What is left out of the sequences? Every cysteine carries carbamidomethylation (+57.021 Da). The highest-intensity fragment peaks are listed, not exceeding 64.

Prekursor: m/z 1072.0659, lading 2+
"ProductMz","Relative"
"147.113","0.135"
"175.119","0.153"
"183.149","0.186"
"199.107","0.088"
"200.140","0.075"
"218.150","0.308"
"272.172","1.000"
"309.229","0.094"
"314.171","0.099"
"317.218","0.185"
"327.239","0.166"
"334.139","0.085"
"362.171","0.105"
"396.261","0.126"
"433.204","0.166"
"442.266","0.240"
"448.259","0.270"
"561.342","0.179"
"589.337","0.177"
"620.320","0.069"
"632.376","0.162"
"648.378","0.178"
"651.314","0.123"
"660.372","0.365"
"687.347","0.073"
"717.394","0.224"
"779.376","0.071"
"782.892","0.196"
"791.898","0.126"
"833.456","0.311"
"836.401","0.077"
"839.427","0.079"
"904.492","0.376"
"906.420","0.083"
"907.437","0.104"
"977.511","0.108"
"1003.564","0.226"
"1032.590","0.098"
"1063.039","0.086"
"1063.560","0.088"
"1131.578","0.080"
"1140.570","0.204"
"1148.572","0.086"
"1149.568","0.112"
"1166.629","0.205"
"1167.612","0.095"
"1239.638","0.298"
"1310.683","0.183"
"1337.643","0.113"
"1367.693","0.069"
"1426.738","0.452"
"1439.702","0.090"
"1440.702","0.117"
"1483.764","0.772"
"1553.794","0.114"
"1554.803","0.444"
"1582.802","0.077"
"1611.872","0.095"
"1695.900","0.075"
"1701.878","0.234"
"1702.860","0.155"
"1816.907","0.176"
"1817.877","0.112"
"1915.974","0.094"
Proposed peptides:
  KVVDFAGPYYVAGQSIMVAK (firm)
Modifications: none
Formula: C100H155N23O27S
Precursor error: -0.5 ppm
Intensity explained: 70%
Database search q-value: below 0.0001
Source protein: Glutamate binding protein of ABC transporter system (FRAAL5714, Q0RDX0)
Taxon: Frankia alni
Neutral mass: 2142.117 Da
Residues whose order the peaks leave open: K1-V2, P8-Y9
Ion assignments:
- 147.113: y1
- 218.150: y2
- 317.218: y3
- 448.259: y4
- 561.342: y5
- 648.378: y6
- 833.456: y8
- 904.492: y9
- 1003.564: y10
- 1166.629: y11
- 1426.738: y13
- 1483.764: y14
- 1554.803: y15
- 1701.878: y16
- 1816.907: y17
- 1915.974: y18
- 327.239: b3
- 442.266: b4
- 589.337: b5
- 660.372: b6
- 717.394: b7
- 977.511: b9
- 1140.570: b10
- 1239.638: b11
- 620.320: b11^2+
- 1310.683: b12
- 1367.693: b13
- 1582.802: b15
- 791.898: b15^2+
- 1695.900: b16
- 200.140: y2-18
- 309.229: b3-18
- 782.892: b15-18^2+
- 839.427: b16-18^2+
- 632.376: a6
- 1063.560: p-17^2+
- 314.171: VVD internal
- 334.139: DFA internal
- 362.171: VDF internal
- 651.314: PYYVAG internal

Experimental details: Organism: Frankia alni ACN14a. Proteomic profiling of the nitrogen-fixing actinobacterium Frankia alni ACN14a to define proteins involved in its molecular dialogue with its actinorhizal plant host. Proteins were subjected to digestion with trypsin. Measured on Q Exactive.